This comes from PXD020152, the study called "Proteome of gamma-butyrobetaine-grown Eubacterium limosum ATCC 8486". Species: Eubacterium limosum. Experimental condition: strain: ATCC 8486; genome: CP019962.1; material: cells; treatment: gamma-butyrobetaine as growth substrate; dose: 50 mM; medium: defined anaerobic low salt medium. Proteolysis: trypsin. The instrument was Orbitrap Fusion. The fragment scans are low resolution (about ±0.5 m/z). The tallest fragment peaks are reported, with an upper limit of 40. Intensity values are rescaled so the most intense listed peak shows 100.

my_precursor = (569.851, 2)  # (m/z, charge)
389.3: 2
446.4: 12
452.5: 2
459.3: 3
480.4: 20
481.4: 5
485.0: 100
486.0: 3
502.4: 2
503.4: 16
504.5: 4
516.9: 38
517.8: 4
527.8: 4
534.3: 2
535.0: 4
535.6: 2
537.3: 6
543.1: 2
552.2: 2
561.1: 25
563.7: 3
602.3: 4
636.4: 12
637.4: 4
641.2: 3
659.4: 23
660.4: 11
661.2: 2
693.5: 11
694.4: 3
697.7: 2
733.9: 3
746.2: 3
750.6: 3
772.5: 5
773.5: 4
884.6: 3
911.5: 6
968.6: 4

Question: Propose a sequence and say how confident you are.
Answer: GLPVLGVGGTIR
Certainty: 0.99
Other contenders: -

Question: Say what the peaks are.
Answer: 389.3: y3, 446.4: y4, 503.4: y5, 602.3: y6, 659.4: y7, 772.5: y8, 968.6: y10, 485.0: y10++, 480.4: b5, 537.3: b6, 636.4: b7, 693.5: b8, 750.6: b9, 561.1: p-H2O++, 481.4: b5 isotope, 504.5: y5 isotope, 637.4: b7 isotope, 660.4: y7 isotope, 694.4: b8 isotope, 773.5: y8 isotope